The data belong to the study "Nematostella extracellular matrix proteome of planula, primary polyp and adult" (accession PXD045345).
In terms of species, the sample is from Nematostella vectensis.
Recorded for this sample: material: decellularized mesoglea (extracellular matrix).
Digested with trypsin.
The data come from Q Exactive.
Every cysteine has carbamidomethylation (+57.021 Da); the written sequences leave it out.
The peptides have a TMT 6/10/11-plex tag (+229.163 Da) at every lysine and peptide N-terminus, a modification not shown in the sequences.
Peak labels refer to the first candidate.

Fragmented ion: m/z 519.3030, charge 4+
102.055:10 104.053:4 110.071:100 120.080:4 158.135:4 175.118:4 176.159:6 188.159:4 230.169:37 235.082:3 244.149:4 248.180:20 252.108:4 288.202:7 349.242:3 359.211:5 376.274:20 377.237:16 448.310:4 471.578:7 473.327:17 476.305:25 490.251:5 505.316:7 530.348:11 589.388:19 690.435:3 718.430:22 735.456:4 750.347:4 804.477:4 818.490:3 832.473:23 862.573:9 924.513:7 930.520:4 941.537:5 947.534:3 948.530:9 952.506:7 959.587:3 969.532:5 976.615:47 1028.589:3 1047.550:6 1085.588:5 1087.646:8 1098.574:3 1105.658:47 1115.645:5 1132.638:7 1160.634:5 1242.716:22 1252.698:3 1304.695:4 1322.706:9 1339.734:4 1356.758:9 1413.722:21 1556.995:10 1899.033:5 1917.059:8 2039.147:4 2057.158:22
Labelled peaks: 376.27 (y1); 505.32 (y2); 862.57 (y3); 976.62 (y4); 1105.66 (y5); 1242.72 (y6); 1356.76 (y7); 377.24 (b1); 476.31 (b2); 589.39 (b3); 718.43 (b4); 832.47 (b5); 969.53 (b6); 1098.57 (b7); 959.59 (y4-17); 1087.65 (y5-18); 1339.73 (y7-17); 952.51 (b6-17); 349.24 (a1); 448.31 (a2); 690.44 (a4); 804.48 (a5); 941.54 (a6); 252.11 (internal NH); 102.06 (imm(E)); 110.07 (imm(H)); 120.08 (imm(F)); 230.17 (intact tag)
Candidates, best first:
- FVLENHENKEK [secure]
Chemical formula: C85[13C]12H155N20[15N]3O26
Calculated mass: 2073.1827 Da
Precursor mass error: +0.1 ppm
Share of listed intensity explained: 65%
Protein match: Adipose-secreted signaling protein (NEMVEDRAFT_v1g245796, A7SK21)
Position in protein: 114-124
Species: Nematostella vectensis
Neutral mass: 2073.183 Da